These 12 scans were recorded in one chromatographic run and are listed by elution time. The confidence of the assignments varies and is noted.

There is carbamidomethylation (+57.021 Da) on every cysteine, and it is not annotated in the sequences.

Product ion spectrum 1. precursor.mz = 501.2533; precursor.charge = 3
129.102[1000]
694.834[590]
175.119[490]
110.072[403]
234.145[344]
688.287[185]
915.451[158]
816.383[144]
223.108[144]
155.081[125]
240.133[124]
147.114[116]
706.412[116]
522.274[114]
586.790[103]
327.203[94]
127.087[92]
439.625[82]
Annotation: 175.12 is y1; 688.29 is y5; 816.38 is y6; 915.45 is y7; 522.27 is y8++; 586.79 is y9++; 694.83 is y11++; 110.07 is imm. H
Peptide: LSEEKVKSECHR
ID confidence: 0.99
Error: +1.7 ppm
Share of listed intensity explained: 49%
Neutral mass: 1500.738 Da
Stretches of unproven order: S2-E3, S8-H11

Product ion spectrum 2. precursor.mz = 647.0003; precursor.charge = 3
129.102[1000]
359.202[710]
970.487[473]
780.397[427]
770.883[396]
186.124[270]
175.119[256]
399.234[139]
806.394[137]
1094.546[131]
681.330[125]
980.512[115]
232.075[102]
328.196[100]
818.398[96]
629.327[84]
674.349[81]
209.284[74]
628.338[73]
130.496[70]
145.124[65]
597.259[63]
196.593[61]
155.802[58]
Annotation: 175.12 is y1; 359.20 is y3; 674.35 is y6; 970.49 is y9; 770.88 is y14++; 806.39 is y15++; 328.20 is b4; 399.23 is b5; 186.12 is GK internal
Peptide: AAGKAPESEKPAQSLDPSR
ID confidence: 0.90
Error: -0.8 ppm
Share of listed intensity explained: 50%
Neutral mass: 1937.979 Da
Stretches of unproven order: A1-K4, P6-K10, P11-Q13, S14-D16, P17-S18

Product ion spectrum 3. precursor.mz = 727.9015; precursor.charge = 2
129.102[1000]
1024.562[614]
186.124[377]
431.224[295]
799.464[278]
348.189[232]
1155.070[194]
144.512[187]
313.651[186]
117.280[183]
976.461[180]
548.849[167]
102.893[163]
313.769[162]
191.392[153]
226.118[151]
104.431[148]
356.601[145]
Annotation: 348.19 is y3; 799.46 is y7; 1024.56 is y9; 431.22 is b5; 129.10 is y1-H2O
Peptide: ASGKSPQPQLLSNK
ID confidence: 0.60
Neutral mass: 1453.788 Da

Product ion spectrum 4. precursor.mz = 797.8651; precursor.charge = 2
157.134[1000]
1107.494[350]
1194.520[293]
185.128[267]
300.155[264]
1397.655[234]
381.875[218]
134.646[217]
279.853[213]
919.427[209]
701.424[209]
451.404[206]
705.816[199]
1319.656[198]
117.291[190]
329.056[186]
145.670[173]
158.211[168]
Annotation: 919.43 is y7; 1107.49 is y9; 1194.52 is y10; 705.82 is y12++; 185.13 is b2; 300.16 is b3; 157.13 is a2
Peptide: AIDTSGMEEQEKEK
ID confidence: 0.90
Error: -2.2 ppm
Share of listed intensity explained: 54%
Neutral mass: 1593.716 Da
Stretches of unproven order: A1-I2, G6-M7, E8-K14

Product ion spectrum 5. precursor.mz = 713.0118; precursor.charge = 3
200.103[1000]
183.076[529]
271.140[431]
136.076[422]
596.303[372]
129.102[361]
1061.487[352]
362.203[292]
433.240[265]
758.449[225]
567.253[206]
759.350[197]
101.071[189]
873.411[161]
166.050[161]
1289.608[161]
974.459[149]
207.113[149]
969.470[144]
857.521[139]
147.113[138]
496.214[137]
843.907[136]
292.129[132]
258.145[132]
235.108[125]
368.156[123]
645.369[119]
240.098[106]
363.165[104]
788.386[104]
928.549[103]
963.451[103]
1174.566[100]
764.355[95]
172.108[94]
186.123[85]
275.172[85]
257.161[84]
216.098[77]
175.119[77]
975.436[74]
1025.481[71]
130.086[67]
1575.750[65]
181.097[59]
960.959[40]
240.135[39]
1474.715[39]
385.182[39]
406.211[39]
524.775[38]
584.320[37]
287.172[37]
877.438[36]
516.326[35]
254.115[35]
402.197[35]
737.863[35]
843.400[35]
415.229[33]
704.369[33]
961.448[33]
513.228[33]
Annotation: 147.11 is y1; 275.17 is y2; 362.20 is y3; 433.24 is y4; 596.30 is y5; 873.41 is y7; 974.46 is y8; 1061.49 is y9; 1174.57 is y10; 1289.61 is y11; 1474.72 is y13; 737.86 is y13++; 788.39 is y14++; 969.47 is y17++; 200.10 is b2; 271.14 is b3; 963.45 is b9; 129.10 is y1-H2O; 130.09 is y1-NH3; 257.16 is y2-H2O; 258.15 is y2-NH3; 415.23 is y4-H2O; 960.96 is y17-NH3++; 183.08 is b2-NH3; 254.12 is b3-NH3; 172.11 is a2; 186.12 is GK internal; 207.11 is AY-CO internal; 216.10 is TN internal; 235.11 is AY internal; 287.17 is TGK internal; 292.13 is YQ internal; 363.17 is QAY internal; 402.20 is TGKD internal; 101.07 is imm. Q; 136.08 is imm. Y
Peptide: AQAYQTGKDISTNYYASQK
ID confidence: 0.99
Error: +0.6 ppm
Share of listed intensity explained: 73%
Neutral mass: 2136.014 Da
Stretches of unproven order: A1-Q2, Y4-Q5, G7-K8, N13-Y14

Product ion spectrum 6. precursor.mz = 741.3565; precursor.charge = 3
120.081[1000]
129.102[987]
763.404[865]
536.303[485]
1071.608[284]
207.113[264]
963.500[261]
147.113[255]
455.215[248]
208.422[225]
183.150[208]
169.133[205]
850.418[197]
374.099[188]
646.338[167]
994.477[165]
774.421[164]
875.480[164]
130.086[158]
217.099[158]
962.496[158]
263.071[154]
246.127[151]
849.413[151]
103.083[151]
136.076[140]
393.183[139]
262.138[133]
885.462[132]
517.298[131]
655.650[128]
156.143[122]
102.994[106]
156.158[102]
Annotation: 147.11 is y1; 517.30 is y4; 646.34 is y5; 774.42 is y6; 875.48 is y7; 1071.61 is y9; 536.30 is y9++; 763.40 is y13++; 994.48 is y17++; 129.10 is y1-H2O; 130.09 is y1-NH3; 217.10 is b2-H2O; 207.11 is a2; 263.07 is M(+15.99)D internal; 455.22 is PLED internal; 120.08 is imm. F
Peptide: FSEM(+15.99)DAPLEDPVTKEEIQK
ID confidence: 0.90
Error: +0.7 ppm
Share of listed intensity explained: 66%
Neutral mass: 2221.048 Da
Stretches of unproven order: F1-S2, E3-A6, P7-D10, P11-V12, E16-Q18

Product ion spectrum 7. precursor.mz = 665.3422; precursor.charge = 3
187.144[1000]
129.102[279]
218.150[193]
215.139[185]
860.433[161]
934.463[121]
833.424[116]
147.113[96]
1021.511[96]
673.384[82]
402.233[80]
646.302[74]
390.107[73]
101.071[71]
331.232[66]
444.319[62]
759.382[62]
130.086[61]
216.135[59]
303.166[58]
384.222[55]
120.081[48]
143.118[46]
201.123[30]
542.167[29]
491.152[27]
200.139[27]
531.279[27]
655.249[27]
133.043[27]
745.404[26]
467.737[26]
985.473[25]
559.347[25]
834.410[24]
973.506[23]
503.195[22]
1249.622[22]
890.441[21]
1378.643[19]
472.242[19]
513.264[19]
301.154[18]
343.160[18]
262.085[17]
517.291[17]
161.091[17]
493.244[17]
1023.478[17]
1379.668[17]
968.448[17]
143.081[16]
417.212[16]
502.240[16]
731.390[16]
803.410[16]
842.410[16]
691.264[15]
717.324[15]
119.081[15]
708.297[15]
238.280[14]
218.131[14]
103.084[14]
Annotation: 147.11 is y1; 218.15 is y2; 331.23 is y3; 444.32 is y4; 559.35 is y5; 673.38 is y6; 833.42 is y7; 417.21 is y7++; 934.46 is y8; 467.74 is y8++; 1021.51 is y9; 1249.62 is y11; 1378.64 is y12; 803.41 is y14++; 890.44 is y16++; 215.14 is b2; 517.29 is b5; 745.40 is b7; 860.43 is b8; 973.51 is b9; 129.10 is y1-H2O; 130.09 is y1-NH3; 200.14 is y2-H2O; 201.12 is y2-NH3; 502.24 is y9-H2O++; 842.41 is b8-H2O; 187.14 is a2; 216.14 is SK internal; 262.09 is TC internal; 303.17 is SSK internal; 343.16 is NDL internal; 390.11 is CND internal; 402.23 is SSKV internal; 472.24 is KVED internal; 491.15 is TCND internal; 133.04 is imm. C(cam)
Peptide: TLSSKVEDLSTCNDLIAK
ID confidence: 0.99
Error: +0.5 ppm
Share of listed intensity explained: 81%
Neutral mass: 1993.005 Da
Stretches of unproven order: T1-L2

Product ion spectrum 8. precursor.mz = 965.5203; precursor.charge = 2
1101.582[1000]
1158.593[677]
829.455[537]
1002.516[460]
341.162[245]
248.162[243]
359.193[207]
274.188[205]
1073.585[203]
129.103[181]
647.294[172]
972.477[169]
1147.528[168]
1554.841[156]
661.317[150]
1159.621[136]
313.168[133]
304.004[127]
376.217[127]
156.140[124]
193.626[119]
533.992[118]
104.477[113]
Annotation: 248.16 is y2; 376.22 is y3; 829.46 is y7; 1002.52 is b9; 1101.58 is b10; 1158.59 is b11; 1554.84 is b14; 129.10 is y1-H2O; 359.19 is y3-NH3; 1073.59 is a10; 341.16 is GPW internal
Peptide: RQFASQANVVGPWIQTK
ID confidence: 0.90
Error: +2.1 ppm
Share of listed intensity explained: 70%
Neutral mass: 1929.026 Da
Stretches of unproven order: R1-V9, P12-I14, T16-K17

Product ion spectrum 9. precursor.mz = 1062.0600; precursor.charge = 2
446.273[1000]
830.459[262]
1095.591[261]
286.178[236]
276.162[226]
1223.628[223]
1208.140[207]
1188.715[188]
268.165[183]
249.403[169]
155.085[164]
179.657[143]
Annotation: 276.16 is y2; 446.27 is y4; 830.46 is y8; 1095.59 is y10; 1223.63 is y11; 286.18 is b3; 268.17 is b3-H2O
Peptide: LATLETEAAQHQAVVDGLTR
ID confidence: 0.90
Error: +1.7 ppm
Share of listed intensity explained: 73%
Neutral mass: 2122.105 Da
Stretches of unproven order: L1-T3, L4-A9, H11-Q12, A13-D16, G17-L18, T19-R20

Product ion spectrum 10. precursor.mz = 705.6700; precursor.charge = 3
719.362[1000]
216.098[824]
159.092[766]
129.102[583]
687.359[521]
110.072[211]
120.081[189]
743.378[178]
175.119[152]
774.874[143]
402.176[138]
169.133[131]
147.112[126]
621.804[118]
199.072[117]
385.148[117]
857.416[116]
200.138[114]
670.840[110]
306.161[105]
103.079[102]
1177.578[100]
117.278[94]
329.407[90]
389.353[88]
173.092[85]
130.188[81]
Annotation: 175.12 is y1; 670.84 is y11++; 719.36 is y12++; 857.42 is y14++; 216.10 is b2; 402.18 is b3; 687.36 is y12-CH4SO++; 199.07 is b2-NH3; 385.15 is b3-NH3; 120.08 is imm. F; 159.09 is imm. W
Peptide: TNWFEPVGSEYKQVM(+15.99)QR
ID confidence: 0.90
Error: -0.5 ppm
Share of listed intensity explained: 63%
Neutral mass: 2113.988 Da
Stretches of unproven order: T1-N2, F4-E5, V7-Q16

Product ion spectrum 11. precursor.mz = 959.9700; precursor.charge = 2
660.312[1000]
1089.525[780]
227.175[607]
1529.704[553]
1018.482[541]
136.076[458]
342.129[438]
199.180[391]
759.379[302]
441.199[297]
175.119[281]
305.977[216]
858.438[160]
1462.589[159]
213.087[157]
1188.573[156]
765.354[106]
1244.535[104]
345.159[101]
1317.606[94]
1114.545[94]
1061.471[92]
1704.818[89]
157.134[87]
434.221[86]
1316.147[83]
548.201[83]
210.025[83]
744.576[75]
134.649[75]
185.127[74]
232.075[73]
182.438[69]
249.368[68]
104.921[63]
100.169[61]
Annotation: 175.12 is y1; 434.22 is y3; 660.31 is y5; 759.38 is y6; 858.44 is y7; 1018.48 is y8; 1089.53 is y9; 1188.57 is y10; 1317.61 is y11; 1529.70 is y13; 765.35 is y13++; 227.18 is b2; 199.18 is a2; 213.09 is PD internal; 232.08 is AC internal; 342.13 is PDE internal; 441.20 is PDEV internal; 136.08 is imm. Y
Peptide: ILYPDEVACVVPEVCR
ID confidence: 0.99
Error: -3.9 ppm
Share of listed intensity explained: 79%
Neutral mass: 1917.925 Da
Stretches of unproven order: P4-D5, P12-E13, V14-C15

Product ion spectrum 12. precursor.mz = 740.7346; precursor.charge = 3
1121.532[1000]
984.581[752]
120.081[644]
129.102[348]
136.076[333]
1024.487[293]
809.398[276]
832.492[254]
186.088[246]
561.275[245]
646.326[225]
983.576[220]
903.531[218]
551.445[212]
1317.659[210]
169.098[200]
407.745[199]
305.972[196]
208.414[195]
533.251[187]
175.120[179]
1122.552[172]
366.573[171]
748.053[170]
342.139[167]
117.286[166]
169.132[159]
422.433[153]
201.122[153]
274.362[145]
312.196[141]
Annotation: 175.12 is y1; 533.25 is y4; 646.33 is y5; 809.40 is y6; 1024.49 is y8; 1121.53 is y9; 561.28 is y9++; 1317.66 is y11; 169.10 is b2; 832.49 is b9; 903.53 is b10; 136.08 is imm. Y
Peptide: APPAPALTLAPVPSQYLCTPR
ID confidence: 0.90
Error: +2.1 ppm
Share of listed intensity explained: 44%
Neutral mass: 2219.182 Da
Stretches of unproven order: A1-P2, P3-L9, P11-V12, S14-Q15, C18-P20

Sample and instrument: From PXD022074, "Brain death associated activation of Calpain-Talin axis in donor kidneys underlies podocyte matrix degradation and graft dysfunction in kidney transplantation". Sample: Homo sapiens. Conditions of this sample: run type: fraction series; material: kidney cortex biopsy, pooled; fraction: gel slice 08. Digested with trypsin. The data come from Q Exactive HF.